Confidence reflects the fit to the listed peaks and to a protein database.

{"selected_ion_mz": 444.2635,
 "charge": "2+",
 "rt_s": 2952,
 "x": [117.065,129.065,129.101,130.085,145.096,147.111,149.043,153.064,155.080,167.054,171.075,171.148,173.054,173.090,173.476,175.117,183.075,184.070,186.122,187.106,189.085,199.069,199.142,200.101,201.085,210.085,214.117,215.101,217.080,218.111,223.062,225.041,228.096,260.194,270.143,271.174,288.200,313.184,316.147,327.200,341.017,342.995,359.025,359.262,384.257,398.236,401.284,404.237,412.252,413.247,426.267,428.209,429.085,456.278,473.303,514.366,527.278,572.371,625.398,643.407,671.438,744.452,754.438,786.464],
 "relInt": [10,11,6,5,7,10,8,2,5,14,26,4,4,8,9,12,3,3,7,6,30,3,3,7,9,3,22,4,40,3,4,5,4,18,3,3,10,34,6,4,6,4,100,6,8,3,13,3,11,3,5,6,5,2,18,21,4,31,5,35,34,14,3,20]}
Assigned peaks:
mz,ion
147.11,y1+ +K
260.19,y2+ +L
359.26,y3+ +V
473.30,y4+ +N
572.37,y5+ +V
671.44,y6+ +V
786.46,y7+ +D
217.08,b2+ +TD
316.15,b3+ +V
129.10,y1-H2O+
130.09,y1-NH3+
456.28,y4-NH3+
199.07,b2-H2O+
189.09,a2+
313.18,int. VVN
327.20,int. NVL
412.25,int. VVNV
426.27,int. VNVL
428.21,int. DVVN
Best candidate: TDVVNVLK, 0.99
Mods: none | Elemental formula: C39H70N10O13 | Calculated monoisotopic mass: 886.5124 Da | Mass error: +0.1 ppm | Backbone bonds with an ion: 7 of 7 | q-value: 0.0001 | Neutral mass: 886.512 Da | Residues whose order the peaks leave open: none

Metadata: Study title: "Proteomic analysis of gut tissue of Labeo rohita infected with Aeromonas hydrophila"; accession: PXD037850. Organism: Labeo rohita. The sample was digested using trypsin. The peptide ions were fragmented by HCD; the mass spectrometer was Orbitrap Fusion.